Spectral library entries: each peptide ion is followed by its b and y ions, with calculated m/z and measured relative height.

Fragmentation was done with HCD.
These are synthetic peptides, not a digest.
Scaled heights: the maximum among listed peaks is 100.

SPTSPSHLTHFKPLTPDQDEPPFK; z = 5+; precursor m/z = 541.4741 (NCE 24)
1) 147.113  5 "y1"
2) 185.092  18 "b2"
3) 244.647  25 "y4++"
4) 286.140  2 "b3"
5) 294.181  6 "y2"
6) 347.661  1 "b7++"
7) 349.174  1 "b10+++"
8) 366.682  2 "y6++"
9) 373.172  3 "b4"
10) 391.234  20 "y3"
11) 430.711  6 "y7++"
12) 440.895  2 "b12+++"
13) 454.727  1 "b9++"
14) 473.246  1 "b13+++"
15) 488.287  100 "y4"
16) 510.940  1 "b14+++"
17) 523.257  7 "b10++"
18) 536.751  10 "y9++"
19) 544.623  30 "b15+++"
20) 553.619  2 "y14+++"
21) 576.974  1 "b16+++"
22) 596.791  2 "b11++"
23) 615.316  38 "b17+++"
24) 617.329  20 "y5"
25) 658.002  9 "b18+++"
26) 660.838  2 "b12++"
27) 692.343  1 "y12++"
28) 696.345  33 "b19+++"
29) 716.369  1 "y18+++"
30) 732.356  37 "y6"
31) 739.359  6 "b20+++"
32) 765.907  1 "b14++"
33) 771.710  1 "b21+++"
34) 777.730  2 "y20+++"
35) 816.431  7 "b15++"
36) 860.415  8 "y7"
37) 908.447  1 "b9"
38) 922.471  2 "b17++"
39) 975.442  2 "y8"
40) 1044.013  1 "b19++"
41) 1045.506  1 "b10"
42) 1072.495  1 "y9"

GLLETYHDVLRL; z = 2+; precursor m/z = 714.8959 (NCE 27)
1) 132.102  1 "y1"
2) 171.113  24 "b2"
3) 284.197  38 "b3"
4) 288.203  14 "y2"
5) 376.724  10 "y6++"
6) 401.287  14 "y3"
7) 413.239  13 "b4"
8) 458.256  7 "y7++"
9) 500.355  23 "y4"
10) 508.780  31 "y8++"
11) 514.287  11 "b5"
12) 573.301  46 "y9++"
13) 615.382  37 "y5"
14) 629.843  100 "y10++"
15) 649.349  40 "b11++"
16) 677.350  6 "b6"
17) 686.385  11 "y11++"
18) 752.441  68 "y6"
19) 814.409  10 "b7"
20) 915.505  43 "y7"
21) 929.436  9 "b8"
22) 1016.552  52 "y8"
23) 1028.505  5 "b9"
24) 1141.589  5 "b10"
25) 1145.595  41 "y9"
26) 1258.679  11 "y10"

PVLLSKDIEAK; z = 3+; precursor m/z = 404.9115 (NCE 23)
1) 147.113  10 "y1"
2) 197.128  32 "b2"
3) 218.150  45 "y2"
4) 230.642  1 "y4++"
5) 288.155  2 "y5++"
6) 310.213  15 "b3"
7) 319.715  2 "b6++"
8) 347.193  6 "y3"
9) 352.203  4 "y6++"
10) 377.229  12 "b7++"
11) 395.719  11 "y7++"
12) 423.297  8 "b4"
13) 433.771  3 "b8++"
14) 452.261  22 "y8++"
15) 460.277  13 "y4"
16) 498.292  15 "b9++"
17) 508.803  100 "y9++"
18) 510.329  7 "b5"
19) 533.811  4 "b10++"
20) 558.337  49 "y10++"
21) 575.304  30 "y5"
22) 638.424  1 "b6"
23) 703.398  3 "y6"
24) 753.451  2 "b7"
25) 790.430  12 "y7"
26) 866.535  1 "b8"
27) 903.515  4 "y8"
28) 995.577  1 "b9"
29) 1016.599  1 "y9"

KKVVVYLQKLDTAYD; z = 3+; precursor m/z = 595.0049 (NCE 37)
1) 129.102  75 "b2++"
2) 134.045  98 "y1"
3) 228.171  6 "b4++"
4) 257.197  39 "b2"
5) 297.108  100 "y2"
6) 356.266  42 "b3"
7) 359.237  2 "b6++"
8) 368.145  1 "y3"
9) 415.779  1 "b7++"
10) 455.334  42 "b4"
11) 479.808  2 "b8++"
12) 543.855  6 "b9++"
13) 554.402  56 "b5"
14) 600.397  5 "b10++"
15) 657.911  10 "b11++"
16) 708.435  9 "b12++"
17) 717.466  30 "b6"
18) 743.953  12 "b13++"
19) 825.399  4 "y7"
20) 830.550  24 "b7"
21) 953.457  2 "y8"
22) 958.608  23 "b8"
23) 1086.703  5 "b9"
24) 1199.787  2 "b10"
25) 1314.814  2 "b11"

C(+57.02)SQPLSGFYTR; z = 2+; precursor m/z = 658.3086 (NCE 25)
1) 175.119  5 "y1"
2) 248.070  10 "b2"
3) 376.129  24 "b3"
4) 439.230  2 "y3"
5) 470.748  5 "y8++"
6) 534.777  2 "y9++"
7) 586.298  2 "y4"
8) 643.320  12 "y5"
9) 673.297  2 "b6"
10) 730.352  17 "y6"
11) 843.436  4 "y7"
12) 940.489  100 "y8"
13) 1068.547  10 "y9"